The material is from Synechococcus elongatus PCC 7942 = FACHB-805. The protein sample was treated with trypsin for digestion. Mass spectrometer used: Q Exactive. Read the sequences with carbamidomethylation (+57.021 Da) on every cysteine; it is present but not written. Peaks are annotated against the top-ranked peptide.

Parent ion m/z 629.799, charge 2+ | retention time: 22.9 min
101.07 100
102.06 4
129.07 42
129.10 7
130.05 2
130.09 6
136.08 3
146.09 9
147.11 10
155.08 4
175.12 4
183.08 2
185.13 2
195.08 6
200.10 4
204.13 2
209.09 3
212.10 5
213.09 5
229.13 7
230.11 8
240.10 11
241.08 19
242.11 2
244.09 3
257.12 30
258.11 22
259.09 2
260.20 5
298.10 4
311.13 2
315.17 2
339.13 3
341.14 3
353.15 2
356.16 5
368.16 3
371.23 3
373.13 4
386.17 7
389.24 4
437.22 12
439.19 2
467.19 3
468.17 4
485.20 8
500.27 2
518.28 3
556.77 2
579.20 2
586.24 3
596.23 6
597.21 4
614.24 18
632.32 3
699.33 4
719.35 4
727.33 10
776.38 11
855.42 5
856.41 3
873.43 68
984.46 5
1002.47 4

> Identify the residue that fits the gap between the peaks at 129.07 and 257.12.
Observed 128.05, residue mass 128.06, matched to glutamine (Q).

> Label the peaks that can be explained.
{"a2": 101.07, "immonium E": 102.06, "b2": 129.07, "y1-18": 129.10, "y1-17": 130.09, "y1": 147.11, "internal PG": 155.08, "internal AQ": 200.10, "a3": 229.13, "internal QE-28": 230.11, "b3-17": 240.10, "internal EE-18": 241.08, "internal PGS": 242.11, "internal NE": 244.09, "b3": 257.12, "internal QE": 258.11, "internal EE": 259.09, "y2": 260.20, "internal PGSN": 356.16, "b4-18": 368.16, "y3-18": 371.23, "internal NEE": 373.13, "b4": 386.17, "y3": 389.24, "y8(2+)": 437.22, "internal PGSNE": 485.20, "y4-18": 500.27, "y4": 518.28, "y10-18(2+)": 556.77, "internal PGSNEE": 614.24, "y5": 632.32, "y6": 719.35, "y7": 776.38, "y8-18": 855.42, "y8-17": 856.41, "y8": 873.43, "y9-18": 984.46, "y9": 1002.47}

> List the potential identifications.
{"GAQEPGSNEEIK": 0.99}

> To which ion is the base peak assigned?
The signal at m/z 101.07 corresponds to a2, namely the first 2 residues (GA), charge 1+, minus CO.

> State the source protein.
Glutathione peroxidase (SEF0013, Q79PF2), residues 76 to 87.